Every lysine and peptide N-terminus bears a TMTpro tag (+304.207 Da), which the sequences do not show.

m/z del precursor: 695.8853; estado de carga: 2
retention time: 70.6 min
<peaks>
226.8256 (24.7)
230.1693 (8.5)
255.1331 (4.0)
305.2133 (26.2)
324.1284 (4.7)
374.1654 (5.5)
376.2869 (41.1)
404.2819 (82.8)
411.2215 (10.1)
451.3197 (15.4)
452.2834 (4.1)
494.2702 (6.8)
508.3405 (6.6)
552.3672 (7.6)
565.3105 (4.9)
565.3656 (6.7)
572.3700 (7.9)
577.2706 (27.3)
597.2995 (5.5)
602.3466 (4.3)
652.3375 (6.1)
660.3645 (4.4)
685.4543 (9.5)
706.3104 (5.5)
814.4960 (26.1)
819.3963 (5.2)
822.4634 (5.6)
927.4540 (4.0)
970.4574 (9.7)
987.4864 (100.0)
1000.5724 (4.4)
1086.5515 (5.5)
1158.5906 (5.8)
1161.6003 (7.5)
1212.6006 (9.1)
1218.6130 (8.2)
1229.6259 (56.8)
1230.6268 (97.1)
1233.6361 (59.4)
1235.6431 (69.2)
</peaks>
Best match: VPALEWSER (99%)
Elemental formula: C57[13C]7H100N14[15N]2O18
Explained intensity: 46%
Protein: Uncharacterized protein (Bd2795, Q6MJI2)
Protein's organism: Bdellovibrio bacteriovorus
Fragment assignments:
  577.2706 y4
  706.3104 y5
  819.3963 y6
  987.4864 y8
  404.2819 b1
  572.3700 b3
  685.4543 b4
  814.4960 b5
  1000.5724 b6
  374.1654 y3-NH3
  970.4574 y8-NH3
  376.2869 a1
  411.2215 int PALE
  597.2995 int PALEW
  305.2133 tag ion

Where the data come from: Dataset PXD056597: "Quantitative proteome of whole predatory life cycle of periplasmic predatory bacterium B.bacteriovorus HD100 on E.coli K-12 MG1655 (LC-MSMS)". Source organism: Bdellovibrio bacteriovorus HD100. Conditions of this sample: strain: HD100 and K-12 MG1655; material: cell pellet; genotype: wild type; medium: Ca/HEPES buffer. Cleaved with trypsin. Mass spectrometer used: Orbitrap Fusion Lumos.